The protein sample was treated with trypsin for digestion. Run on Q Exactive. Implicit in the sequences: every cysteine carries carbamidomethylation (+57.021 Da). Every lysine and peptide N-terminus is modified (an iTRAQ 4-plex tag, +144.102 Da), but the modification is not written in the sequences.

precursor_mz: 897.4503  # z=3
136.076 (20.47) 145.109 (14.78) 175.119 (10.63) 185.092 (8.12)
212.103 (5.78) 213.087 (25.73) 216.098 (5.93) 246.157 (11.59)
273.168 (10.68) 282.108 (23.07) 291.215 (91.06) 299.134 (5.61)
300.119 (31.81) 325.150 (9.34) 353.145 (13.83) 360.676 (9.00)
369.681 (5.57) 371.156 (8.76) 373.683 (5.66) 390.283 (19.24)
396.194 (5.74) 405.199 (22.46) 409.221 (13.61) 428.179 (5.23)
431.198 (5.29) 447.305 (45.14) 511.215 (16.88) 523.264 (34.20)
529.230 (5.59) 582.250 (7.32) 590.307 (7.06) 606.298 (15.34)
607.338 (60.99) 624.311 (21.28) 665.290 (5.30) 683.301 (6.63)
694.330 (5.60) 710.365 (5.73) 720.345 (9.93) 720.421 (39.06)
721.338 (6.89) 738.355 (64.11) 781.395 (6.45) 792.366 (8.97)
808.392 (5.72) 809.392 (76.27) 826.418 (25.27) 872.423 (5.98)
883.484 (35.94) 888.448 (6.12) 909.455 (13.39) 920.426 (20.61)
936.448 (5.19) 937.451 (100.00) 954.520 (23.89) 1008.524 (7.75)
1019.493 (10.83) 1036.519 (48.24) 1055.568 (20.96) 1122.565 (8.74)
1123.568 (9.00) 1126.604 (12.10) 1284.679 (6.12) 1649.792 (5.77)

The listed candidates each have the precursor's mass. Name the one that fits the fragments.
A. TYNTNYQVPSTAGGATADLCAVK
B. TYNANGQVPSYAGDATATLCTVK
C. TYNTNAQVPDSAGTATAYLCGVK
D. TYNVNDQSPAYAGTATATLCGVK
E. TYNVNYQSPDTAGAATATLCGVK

Chosen: C (TYNTNAQVPDSAGTATAYLCGVK).

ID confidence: firm
Marked peaks: imm(Y) (136.076), tag ion (145.109), PD-CO internal (185.092), PD internal (213.087), NT internal (216.098), b1 (246.157), PDS-H2O internal (282.108), y1 (291.215), PDS internal (300.119), PDSA internal (371.156), y2 (390.283), b2 (409.221), PDSAG internal (428.179), y3 (447.305), b3 (523.264), PDSAGT internal (529.230), y4-NH3 (590.307), b4-H2O (606.298), y4 (607.338), b4 (624.311), a5 (710.365), b5-H2O (720.345), y5 (720.421), b5 (738.355), a6 (781.395), b6-NH3 (792.366), b6 (809.392), y6 (883.484), a7 (909.455), b7-NH3 (920.426), b7 (937.451), y7 (954.520), a8 (1008.524), b8-NH3 (1019.493), b8 (1036.519), y8 (1055.568), y9 (1126.604), y11 (1284.679)